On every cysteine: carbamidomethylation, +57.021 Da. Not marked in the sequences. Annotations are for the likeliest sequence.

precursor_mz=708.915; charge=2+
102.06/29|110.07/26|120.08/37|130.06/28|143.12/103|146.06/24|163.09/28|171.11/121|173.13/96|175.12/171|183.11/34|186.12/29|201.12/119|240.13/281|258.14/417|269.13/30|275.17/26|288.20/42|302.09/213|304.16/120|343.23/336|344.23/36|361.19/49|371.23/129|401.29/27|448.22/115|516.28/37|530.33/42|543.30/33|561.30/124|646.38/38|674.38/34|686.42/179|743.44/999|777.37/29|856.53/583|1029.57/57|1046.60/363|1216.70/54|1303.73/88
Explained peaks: 175.12 is y1, 288.20 is y2, 401.29 is y3, 530.33 is y4, 686.42 is y6, 743.44 is y7, 856.53 is y8, 1046.60 is y9, 1216.70 is y11, 1303.73 is y12, 201.12 is b2, 258.14 is b3, 371.23 is b4, 561.30 is b5, 674.38 is b6, 1029.57 is y9-17, 183.11 is b2-18, 240.13 is b3-18, 543.30 is b5-18, 173.13 is a2, 343.23 is a4, 143.12 is GL-28 internal, 171.11 is GL internal, 304.16 is LW(+3.99) internal, 361.19 is GLW(+3.99) internal, 448.22 is SGLW(+3.99) internal, 102.06 is imm E
Best hit: ISGLW(+3.99)LGGVELLR
Posterior probability: 0.90
Alternatives: none
PTMs: oxidation to kynurenine on W5
Molecular formula: C65H109N17O18
Calculated mass: 1415.8137 Da
Explained intensity: 89%
Bond coverage: 11 of 12

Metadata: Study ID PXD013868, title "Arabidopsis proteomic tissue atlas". The biological material was derived from Arabidopsis thaliana. Sample conditions: strain: Columbia-0; genotype: wild type. Digestion: trypsin. Instrument: Q Exactive HF, HCD.